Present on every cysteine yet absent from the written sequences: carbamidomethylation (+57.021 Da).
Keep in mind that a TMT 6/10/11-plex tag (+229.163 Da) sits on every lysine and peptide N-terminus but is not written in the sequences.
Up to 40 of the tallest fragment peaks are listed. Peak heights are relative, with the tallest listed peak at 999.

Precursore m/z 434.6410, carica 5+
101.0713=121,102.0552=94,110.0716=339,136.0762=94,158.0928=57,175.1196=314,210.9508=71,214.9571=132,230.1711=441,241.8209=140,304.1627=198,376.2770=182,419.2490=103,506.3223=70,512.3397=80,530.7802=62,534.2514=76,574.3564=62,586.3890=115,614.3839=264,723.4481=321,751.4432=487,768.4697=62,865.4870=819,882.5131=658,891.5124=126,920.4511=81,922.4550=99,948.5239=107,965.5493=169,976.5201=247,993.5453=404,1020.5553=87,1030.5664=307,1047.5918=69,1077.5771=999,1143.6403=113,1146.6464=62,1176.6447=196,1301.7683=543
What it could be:
1. RVEHNQVGEKTEER [very strong]
Backbone bonds with an ion: 10 of 13; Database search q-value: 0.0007; Protein match: Isoform Gamma of Lamina-associated polypeptide 2, isoforms beta/gamma (TMPO, P42167-2); Location: 216-229; Protein's organism: Homo sapiens; Neutral mass: 2168.169 Da
Explained peaks:
* 1077.58 = y7
* 865.49 = b5
* 751.44 = b4
* 230.17 = cleaved tag
* 993.55 = b6
* 110.07 = H immonium
* 723.45 = a4
* 175.12 = y1
* 614.38 = b3
* 976.52 = b6-NH3
* 304.16 = y2
* 1176.64 = y8
* 965.55 = a6
* 891.51 = y5
* 101.07 = Q immonium
* 586.39 = a3
* 102.06 = E immonium
* 1020.56 = y6
* 534.25 = y4
* 530.78 = y7-NH3 2+
* 158.09 = y1-NH3

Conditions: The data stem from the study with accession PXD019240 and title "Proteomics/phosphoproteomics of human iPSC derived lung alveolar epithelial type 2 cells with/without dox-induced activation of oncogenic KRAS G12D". Taxon: Homo sapiens. Recorded for this sample: strain: iPSC line with NKX2-1 GFP and SFTPC tdTomato reporters; material: iPSC-derived alveolar epithelial type 2 cells; genotype: doxycycline-inducible KRAS G12D in AAVS1; extract: whole proteome; tmt mix: doxycycline vs vehicle. Proteins were subjected to digestion with trypsin. The instrument in this experiment was Q Exactive HF-X. Where isotope peaks gave a fragment's charge, it was converted to its singly charged m/z.